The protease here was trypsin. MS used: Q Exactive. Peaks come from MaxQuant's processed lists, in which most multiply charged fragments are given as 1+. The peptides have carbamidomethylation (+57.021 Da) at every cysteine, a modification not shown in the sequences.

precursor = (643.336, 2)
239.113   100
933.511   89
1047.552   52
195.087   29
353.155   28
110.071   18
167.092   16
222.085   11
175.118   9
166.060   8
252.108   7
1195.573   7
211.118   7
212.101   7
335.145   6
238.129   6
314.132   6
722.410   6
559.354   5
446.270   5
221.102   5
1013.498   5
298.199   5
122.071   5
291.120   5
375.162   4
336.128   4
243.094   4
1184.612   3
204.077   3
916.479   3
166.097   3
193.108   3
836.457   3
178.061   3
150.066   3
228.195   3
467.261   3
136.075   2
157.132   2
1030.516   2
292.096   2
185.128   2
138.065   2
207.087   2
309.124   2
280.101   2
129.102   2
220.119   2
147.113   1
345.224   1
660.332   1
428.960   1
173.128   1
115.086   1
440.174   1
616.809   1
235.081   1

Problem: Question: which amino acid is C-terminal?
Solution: Residue: arginine (R).

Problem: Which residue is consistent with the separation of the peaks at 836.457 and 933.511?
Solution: Peak-to-peak difference 97.054; matches proline (P), residue mass 97.053.

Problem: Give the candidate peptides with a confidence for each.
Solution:
  THNPNYLTAVR - 0.99

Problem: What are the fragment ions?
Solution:
| m/z | ion |
|---|---|
| 175.12 | y1 +R |
| 345.22 | y3 +AV |
| 446.27 | y4 +T |
| 559.35 | y5 +L |
| 722.41 | y6 +Y |
| 836.46 | y7 +N |
| 933.51 | y8 +P |
| 467.26 | y8^2 |
| 1047.55 | y9 +N |
| 1184.61 | y10 +H |
| 239.11 | b2 +TH |
| 353.16 | b3 +N |
| 916.48 | y8-17 |
| 221.10 | b2-18 |
| 335.15 | b3-18 |
| 336.13 | b3-17 |
| 211.12 | a2 |
| 212.10 | internal NP |
| 252.11 | internal HN |
| 375.16 | internal PNY |
| 660.33 | internal PNYLTA |
| 110.07 | immonium H |
| 136.08 | immonium Y |

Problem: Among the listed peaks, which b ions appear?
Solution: b2 and b3.